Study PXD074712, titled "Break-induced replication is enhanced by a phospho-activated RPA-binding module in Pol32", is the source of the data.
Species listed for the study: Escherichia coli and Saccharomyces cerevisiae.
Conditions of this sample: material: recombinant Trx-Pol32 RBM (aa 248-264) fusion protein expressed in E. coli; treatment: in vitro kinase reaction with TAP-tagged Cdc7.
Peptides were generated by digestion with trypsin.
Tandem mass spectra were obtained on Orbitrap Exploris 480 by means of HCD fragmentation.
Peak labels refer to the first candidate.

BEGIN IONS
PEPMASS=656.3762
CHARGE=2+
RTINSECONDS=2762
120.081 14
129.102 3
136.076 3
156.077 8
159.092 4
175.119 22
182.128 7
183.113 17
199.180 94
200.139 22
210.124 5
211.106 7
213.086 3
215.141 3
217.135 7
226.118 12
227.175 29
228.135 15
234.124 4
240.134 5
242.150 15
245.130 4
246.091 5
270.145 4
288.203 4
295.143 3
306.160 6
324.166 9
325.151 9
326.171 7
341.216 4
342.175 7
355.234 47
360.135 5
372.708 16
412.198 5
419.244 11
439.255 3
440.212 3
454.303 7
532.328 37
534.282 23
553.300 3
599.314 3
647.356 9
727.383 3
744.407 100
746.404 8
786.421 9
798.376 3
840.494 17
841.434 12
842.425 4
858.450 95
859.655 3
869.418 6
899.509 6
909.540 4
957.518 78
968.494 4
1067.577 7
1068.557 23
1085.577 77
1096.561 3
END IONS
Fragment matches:
| m/z | ion |
|---|---|
| 175.119 | y1 |
| 306.160 | y2 |
| 419.244 | y3 |
| 532.328 | y4 |
| 647.356 | y5 |
| 744.407 | y6 |
| 372.708 | y6^2 |
| 858.450 | y7 |
| 957.518 | y8 |
| 1085.577 | y9 |
| 227.175 | b2 |
| 355.234 | b3 |
| 454.303 | b4 |
| 727.383 | y6-NH3 |
| 1068.557 | y9-NH3 |
| 534.282 | y9-H2O^2 |
| 199.180 | a2 |
| 200.139 | internal-QV-CO |
| 213.086 | internal-PD |
| 217.135 | internal-LM-CO |
| 228.135 | internal-QV |
| 242.150 | internal-IQ |
| 245.130 | internal-LM |
| 326.171 | internal-PDI |
| 341.216 | internal-IQV |
| 342.175 | internal-QVN |
| 439.255 | internal-PDIL |
| 440.212 | internal-NPDI |
Call: LIQVNPDILMR (confidence 99%)
Modifications: none
Theoretical neutral mass: 1310.7380 Da
Precursor mass error: -0.1 ppm
Cleavages seen: 9 of 10
Protein's organism: Escherichia coli